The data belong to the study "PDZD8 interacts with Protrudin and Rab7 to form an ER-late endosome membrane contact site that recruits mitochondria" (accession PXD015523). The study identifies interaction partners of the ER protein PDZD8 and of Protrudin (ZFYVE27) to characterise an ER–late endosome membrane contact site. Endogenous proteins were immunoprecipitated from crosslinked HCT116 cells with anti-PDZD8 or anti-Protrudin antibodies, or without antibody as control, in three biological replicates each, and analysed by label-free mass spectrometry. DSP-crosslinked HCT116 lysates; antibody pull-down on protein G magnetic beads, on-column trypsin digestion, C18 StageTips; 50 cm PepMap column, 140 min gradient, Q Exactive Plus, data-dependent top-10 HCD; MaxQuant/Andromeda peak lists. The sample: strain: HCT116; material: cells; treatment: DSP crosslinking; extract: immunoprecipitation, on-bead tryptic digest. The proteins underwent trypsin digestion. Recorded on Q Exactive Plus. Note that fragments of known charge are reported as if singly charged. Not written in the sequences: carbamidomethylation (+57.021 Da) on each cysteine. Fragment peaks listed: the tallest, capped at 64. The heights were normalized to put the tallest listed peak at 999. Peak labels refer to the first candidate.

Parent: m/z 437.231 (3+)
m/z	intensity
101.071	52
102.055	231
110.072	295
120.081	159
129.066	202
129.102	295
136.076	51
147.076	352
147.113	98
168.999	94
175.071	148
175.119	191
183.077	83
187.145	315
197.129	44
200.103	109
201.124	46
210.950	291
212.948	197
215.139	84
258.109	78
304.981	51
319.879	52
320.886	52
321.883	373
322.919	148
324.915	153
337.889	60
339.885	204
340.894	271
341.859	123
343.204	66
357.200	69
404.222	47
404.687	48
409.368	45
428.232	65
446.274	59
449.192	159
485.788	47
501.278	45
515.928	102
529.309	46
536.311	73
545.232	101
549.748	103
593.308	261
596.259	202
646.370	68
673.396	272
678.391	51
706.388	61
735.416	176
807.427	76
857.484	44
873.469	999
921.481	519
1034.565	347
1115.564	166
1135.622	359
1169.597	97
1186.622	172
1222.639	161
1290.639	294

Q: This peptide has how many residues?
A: The peptide is 12 residues long.

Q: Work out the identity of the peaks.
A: y1 +K at 147.113 | y4 +GNK at 446.274 | y5 +M(ox) at 593.308 | y6 +I at 706.388 | y7 +T at 807.427 | y7++ at 404.222 | y8 +N at 921.481 | y9 +I at 1034.565 | y10 +T at 1135.622 | y11 +S at 1222.639 | b2 +SS at 175.071 | y1-H2O at 129.102 | y5-CH4SO at 529.309 | y8-CH4SO at 857.484 | b3-H2O at 258.109 | a2 at 147.076

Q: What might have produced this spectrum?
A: SSTINTIM(ox)GNKK, probability 99%